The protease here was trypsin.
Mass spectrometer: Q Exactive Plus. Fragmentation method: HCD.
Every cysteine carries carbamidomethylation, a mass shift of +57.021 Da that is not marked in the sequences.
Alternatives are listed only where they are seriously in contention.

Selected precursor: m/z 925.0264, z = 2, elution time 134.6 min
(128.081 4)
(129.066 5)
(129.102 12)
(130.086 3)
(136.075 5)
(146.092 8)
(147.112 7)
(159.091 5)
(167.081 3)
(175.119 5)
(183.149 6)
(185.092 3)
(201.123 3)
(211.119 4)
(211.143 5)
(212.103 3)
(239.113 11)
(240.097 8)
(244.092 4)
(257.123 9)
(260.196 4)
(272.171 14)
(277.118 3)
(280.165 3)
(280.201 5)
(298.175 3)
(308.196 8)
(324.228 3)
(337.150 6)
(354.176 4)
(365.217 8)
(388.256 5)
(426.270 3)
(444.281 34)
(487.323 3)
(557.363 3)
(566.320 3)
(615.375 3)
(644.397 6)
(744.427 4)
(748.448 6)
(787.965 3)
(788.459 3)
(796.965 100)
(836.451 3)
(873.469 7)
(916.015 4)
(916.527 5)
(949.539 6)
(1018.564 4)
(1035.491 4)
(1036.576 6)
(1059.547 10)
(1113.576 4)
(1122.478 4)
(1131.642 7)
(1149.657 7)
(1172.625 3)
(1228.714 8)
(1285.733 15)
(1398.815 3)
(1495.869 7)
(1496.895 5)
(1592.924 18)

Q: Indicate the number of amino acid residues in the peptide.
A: Peptide length = 18 residues.

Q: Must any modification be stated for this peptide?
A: None to report.

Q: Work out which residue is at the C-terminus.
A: The residue is lysine (K).

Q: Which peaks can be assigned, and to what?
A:
- y1-H2O, 129.102
- y1-NH3, 130.086
- y1, 147.112
- PS-H2O internal, 167.081
- PL-CO internal, 183.149
- PS internal, 185.092
- SL internal, 201.123
- PL internal, 211.143
- b2-H2O, 239.113
- b2-NH3, 240.097
- b2, 257.123
- y2, 260.196
- SLP-H2O internal, 280.165
- SLP internal, 298.175
- PPL internal, 308.196
- b3-NH3, 337.150
- b3, 354.176
- PPLG internal, 365.217
- y4-H2O, 426.270
- y4, 444.281
- y5, 557.363
- y6, 644.397
- y16-H2O 2+, 787.965
- y16 2+, 796.965
- p-H2O 2+, 916.015
- y12, 1228.714
- y13, 1285.733
- y14, 1398.815
- y15, 1495.869
- y16, 1592.924

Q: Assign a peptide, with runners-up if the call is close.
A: QQPPLGPSSSLLSLPSLK
Chance of being right: 99%

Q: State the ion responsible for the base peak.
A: The ion observed at m/z 796.965 is y16 2+. It represents the last 16 residues (PPLGPSSSLLSLPSLK), charge 2+.

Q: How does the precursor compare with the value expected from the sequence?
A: The calculated m/z equals 925.0251; accordingly, the error equals +1.4 ppm.

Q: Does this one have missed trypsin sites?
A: No missed sites.

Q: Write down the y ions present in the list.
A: y1, y2, y4, y5, y6, y12, y13, y14, y15 and y16.